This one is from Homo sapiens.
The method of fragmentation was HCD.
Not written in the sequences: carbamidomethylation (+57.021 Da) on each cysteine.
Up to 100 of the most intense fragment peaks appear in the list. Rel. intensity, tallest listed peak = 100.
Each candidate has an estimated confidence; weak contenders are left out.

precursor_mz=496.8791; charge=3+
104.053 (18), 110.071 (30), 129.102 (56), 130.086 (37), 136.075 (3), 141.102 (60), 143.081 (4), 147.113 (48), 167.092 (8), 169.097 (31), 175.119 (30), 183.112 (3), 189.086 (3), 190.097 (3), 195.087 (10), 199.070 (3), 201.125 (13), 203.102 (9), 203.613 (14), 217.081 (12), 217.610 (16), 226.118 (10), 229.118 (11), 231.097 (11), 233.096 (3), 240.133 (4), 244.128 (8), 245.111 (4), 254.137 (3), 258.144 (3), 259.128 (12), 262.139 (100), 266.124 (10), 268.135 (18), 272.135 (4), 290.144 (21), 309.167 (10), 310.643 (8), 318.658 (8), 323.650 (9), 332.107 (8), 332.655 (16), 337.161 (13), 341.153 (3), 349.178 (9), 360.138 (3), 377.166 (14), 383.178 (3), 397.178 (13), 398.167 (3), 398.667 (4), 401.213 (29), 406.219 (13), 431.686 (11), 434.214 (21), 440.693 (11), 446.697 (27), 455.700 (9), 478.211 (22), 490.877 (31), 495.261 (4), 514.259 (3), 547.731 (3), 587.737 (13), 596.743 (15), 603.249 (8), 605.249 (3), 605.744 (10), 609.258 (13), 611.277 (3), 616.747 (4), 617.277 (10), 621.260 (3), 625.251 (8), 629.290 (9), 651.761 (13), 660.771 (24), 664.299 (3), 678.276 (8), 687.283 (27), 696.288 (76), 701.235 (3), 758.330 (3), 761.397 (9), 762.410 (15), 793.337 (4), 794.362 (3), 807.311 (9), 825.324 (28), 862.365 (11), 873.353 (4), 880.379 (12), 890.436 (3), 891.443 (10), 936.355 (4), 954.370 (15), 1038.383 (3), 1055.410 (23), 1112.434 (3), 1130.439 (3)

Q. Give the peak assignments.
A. 147.113 [y1 +K], 262.139 [y2 +D], 377.166 [y3 +D], 189.086 [y3++], 478.211 [y4 +T], 609.258 [y5 +M], 696.288 [y6 +S], 825.324 [y7 +E], 954.370 [y8 +E], 1055.410 [y9 +T], 596.743 [y10++ +H], 625.251 [y11++ +G], 660.771 [y12++ +A], 169.097 [b2 +PA], 240.133 [b3 +A], 434.214 [b5 +GH], 217.610 [b5++], 268.135 [b6++ +T], 664.299 [b7 +E], 332.655 [b7++], 793.337 [b8 +E], 397.178 [b8++], 880.379 [b9 +S], 440.693 [b9++], 129.102 [y1-H2O], 130.086 [y1-NH3], 244.128 [y2-H2O], 245.111 [y2-NH3], 360.138 [y3-NH3], 231.097 [y4-NH3++], 678.276 [y6-H2O], 807.311 [y7-H2O], 936.355 [y8-H2O], 1038.383 [y9-NH3], 587.737 [y10-H2O++], 651.761 [y12-H2O++], 687.283 [y13-H2O++], 259.128 [b6-H2O++], 323.650 [b7-H2O++], 862.365 [b9-H2O], 431.686 [b9-H2O++], 547.731 [b11-H2O++], 605.249 [b12-H2O++], 141.102 [a2], 406.219 [a5], 490.877 [p-H2O+++], 143.081 [internal AA], 167.092 [internal GH-CO], 195.087 [internal GH], 199.070 [internal ES-H2O], 217.081 [internal ES], 233.096 [internal MT], 266.124 [internal AGH], 332.107 [internal TDD], 337.161 [internal AAGH], 104.053 [imm(M)], 110.071 [imm(H)]

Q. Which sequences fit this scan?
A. PAAGHTEESMTDDK
ID confidence: secure

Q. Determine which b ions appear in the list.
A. b2, b3, b5, b6, b7, b8 and b9.